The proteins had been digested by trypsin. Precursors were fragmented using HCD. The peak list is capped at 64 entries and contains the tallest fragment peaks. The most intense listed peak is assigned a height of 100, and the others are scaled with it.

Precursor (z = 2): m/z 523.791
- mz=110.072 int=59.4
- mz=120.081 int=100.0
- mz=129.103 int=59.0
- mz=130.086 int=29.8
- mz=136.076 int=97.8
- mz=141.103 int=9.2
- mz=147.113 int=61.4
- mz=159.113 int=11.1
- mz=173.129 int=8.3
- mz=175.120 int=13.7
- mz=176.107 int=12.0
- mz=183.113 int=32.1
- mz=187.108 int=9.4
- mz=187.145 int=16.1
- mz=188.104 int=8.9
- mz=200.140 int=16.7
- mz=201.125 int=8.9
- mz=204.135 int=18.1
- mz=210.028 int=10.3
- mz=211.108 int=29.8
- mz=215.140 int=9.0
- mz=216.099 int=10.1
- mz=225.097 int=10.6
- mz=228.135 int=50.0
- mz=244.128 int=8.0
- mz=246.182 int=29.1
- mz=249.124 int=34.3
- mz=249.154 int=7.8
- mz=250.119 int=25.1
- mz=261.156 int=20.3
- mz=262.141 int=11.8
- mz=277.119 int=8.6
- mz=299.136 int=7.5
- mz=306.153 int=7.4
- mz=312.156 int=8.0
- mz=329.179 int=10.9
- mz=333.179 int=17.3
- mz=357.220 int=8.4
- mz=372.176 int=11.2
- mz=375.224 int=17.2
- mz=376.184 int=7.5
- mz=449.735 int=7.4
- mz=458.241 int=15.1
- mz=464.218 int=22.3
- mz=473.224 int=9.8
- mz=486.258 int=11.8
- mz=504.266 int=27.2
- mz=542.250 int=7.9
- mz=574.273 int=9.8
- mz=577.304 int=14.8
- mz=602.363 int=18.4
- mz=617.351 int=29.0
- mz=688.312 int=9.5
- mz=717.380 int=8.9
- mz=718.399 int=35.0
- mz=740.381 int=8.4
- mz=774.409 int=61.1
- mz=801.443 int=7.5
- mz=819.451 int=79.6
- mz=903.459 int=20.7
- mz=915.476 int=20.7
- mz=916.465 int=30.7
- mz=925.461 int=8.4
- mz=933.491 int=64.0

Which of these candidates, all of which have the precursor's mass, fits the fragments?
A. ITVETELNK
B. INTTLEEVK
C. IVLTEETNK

Which one? B, INTTLEEVK.

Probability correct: 99%
Labelled peaks:
y1-H2O+	129.103
y1-NH3+	130.086
y1+	147.113
internal TL-CO	187.145
internal NT-CO	188.104
a2+	200.140
b2-NH3+	211.108
internal TL	215.140
internal NT	216.099
b2+	228.135
y4-NH3++	244.128
y2+	246.182
b3-NH3+	312.156
b3+	329.179
internal LEE	372.176
y3+	375.224
y8-H2O++	458.241
internal TLEE	473.224
y4-H2O+	486.258
y4+	504.266
y5+	617.351
y6+	718.399
y7-H2O+	801.443
y7+	819.451
y8-H2O+	915.476
y8-NH3+	916.465
y8+	933.491